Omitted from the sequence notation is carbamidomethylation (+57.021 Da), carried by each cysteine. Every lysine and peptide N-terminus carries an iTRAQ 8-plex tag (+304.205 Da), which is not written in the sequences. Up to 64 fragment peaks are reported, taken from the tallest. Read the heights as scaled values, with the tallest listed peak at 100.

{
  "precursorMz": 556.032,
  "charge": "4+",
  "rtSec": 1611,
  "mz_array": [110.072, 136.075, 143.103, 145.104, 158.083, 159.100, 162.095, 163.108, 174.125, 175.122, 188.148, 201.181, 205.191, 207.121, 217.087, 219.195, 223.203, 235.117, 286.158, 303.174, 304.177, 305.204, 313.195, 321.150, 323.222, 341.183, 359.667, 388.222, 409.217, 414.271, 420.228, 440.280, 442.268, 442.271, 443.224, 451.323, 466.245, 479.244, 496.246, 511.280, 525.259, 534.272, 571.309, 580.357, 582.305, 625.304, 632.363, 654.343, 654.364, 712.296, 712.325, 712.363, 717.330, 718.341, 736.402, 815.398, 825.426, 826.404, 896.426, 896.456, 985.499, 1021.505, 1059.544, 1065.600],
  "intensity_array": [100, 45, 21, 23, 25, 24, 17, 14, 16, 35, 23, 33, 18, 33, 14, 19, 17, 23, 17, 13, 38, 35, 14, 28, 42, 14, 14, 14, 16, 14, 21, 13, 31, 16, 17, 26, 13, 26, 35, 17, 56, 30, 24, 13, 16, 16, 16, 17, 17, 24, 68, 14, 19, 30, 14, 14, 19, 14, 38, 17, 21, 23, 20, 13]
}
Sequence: HEM[Oxidation]PPHIYAISESAYR
Reliability: confident, 99%
Next best: none
Mods: oxidation on M3
Protein: Myosin heavy chain 10 (MYH10, A0ABI7Z1Y0)
Protein positions: 148-163
Taxon: Felis catus
Measured neutral mass: 2220.099 Da
Stretches of unproven order: P5-H6, I7-Y8, A14-Y15
Fragment annotation:
- 110.072: immonium H
- 136.075: immonium Y
- 175.122: y1
- 286.158: b2++
- 321.150: y2-NH3
- 409.217: y3
- 414.271: a1
- 442.271: b1
- 466.245: b9+++
- 496.246: y4
- 525.259: b6++
- 571.309: b2
- 582.305: PHIYA internal
- 625.304: y5
- 712.325: y6
- 718.341: b3
- 815.398: b4
- 825.426: y7
- 896.456: y8

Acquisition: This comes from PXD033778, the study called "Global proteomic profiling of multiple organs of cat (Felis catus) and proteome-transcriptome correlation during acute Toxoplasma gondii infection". Taxon: Felis catus. Sample conditions: time: 7 days post-infection. The protease used was trypsin. Which instrument? TripleTOF 5600.